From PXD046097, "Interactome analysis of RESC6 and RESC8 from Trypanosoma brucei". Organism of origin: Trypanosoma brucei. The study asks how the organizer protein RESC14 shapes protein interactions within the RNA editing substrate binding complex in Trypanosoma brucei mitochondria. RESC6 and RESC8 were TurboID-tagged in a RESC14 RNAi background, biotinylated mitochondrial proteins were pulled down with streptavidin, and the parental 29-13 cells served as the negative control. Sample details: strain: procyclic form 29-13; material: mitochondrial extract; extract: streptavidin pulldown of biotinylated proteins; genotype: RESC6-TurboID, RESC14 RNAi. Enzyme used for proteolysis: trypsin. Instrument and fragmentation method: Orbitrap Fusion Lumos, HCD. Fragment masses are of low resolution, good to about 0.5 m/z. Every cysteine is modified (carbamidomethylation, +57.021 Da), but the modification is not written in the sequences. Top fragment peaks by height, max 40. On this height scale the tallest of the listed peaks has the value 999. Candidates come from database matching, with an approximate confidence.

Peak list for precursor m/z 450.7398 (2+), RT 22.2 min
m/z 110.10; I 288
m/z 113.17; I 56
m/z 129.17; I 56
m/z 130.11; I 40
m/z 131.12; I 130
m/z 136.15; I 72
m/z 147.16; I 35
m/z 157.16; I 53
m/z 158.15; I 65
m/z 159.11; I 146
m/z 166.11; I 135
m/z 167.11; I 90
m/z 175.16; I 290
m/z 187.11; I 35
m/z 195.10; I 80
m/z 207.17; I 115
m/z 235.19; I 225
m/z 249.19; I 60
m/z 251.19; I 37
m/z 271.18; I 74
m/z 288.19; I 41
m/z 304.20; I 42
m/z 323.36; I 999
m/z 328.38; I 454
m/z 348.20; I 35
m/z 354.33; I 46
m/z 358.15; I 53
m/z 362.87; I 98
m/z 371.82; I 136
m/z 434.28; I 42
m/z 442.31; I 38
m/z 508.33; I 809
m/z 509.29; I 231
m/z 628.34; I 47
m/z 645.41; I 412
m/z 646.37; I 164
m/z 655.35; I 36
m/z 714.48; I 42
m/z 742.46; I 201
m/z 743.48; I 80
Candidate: ASPHGYIR
Confidence in the match: confident, 99%
Also possible: n/a
Chemical formula: C40H61N13O11
From protein: Uncharacterized protein (30M24.380, Q586P5)
Residues: 1083-1090
Stretches of unproven order: A1-S2, G5-Y6
Peaks accounted for:
m/z 110.10; I 288; label imm(H)
m/z 113.17; I 56; label ?
m/z 129.17; I 56; label ?
m/z 130.11; I 40; label ?
m/z 131.12; I 130; label a2
m/z 136.15; I 72; label imm(Y)
m/z 147.16; I 35; label ?
m/z 157.16; I 53; label y1-H2O
m/z 158.15; I 65; label y1-NH3
m/z 159.11; I 146; label b2
m/z 166.11; I 135; label ?
m/z 167.11; I 90; label ?
m/z 175.16; I 290; label y1
m/z 187.11; I 35; label ?
m/z 195.10; I 80; label ?
m/z 207.17; I 115; label ?
m/z 235.19; I 225; label ?
m/z 249.19; I 60; label ?
m/z 251.19; I 37; label ?
m/z 271.18; I 74; label y2-NH3
m/z 288.19; I 41; label y2
m/z 304.20; I 42; label ?
m/z 323.36; I 999; label y5(2+)
m/z 328.38; I 454; label ?
m/z 348.20; I 35; label ?
m/z 354.33; I 46; label ?
m/z 358.15; I 53; label ?
m/z 362.87; I 98; label ?
m/z 371.82; I 136; label y6(2+)
m/z 434.28; I 42; label y3-NH3
m/z 442.31; I 38; label ?
m/z 508.33; I 809; label y4
m/z 509.29; I 231; label y4 13C
m/z 628.34; I 47; label y5-NH3
m/z 645.41; I 412; label y5
m/z 646.37; I 164; label y5 13C
m/z 655.35; I 36; label ?
m/z 714.48; I 42; label ?
m/z 742.46; I 201; label y6
m/z 743.48; I 80; label y6 13C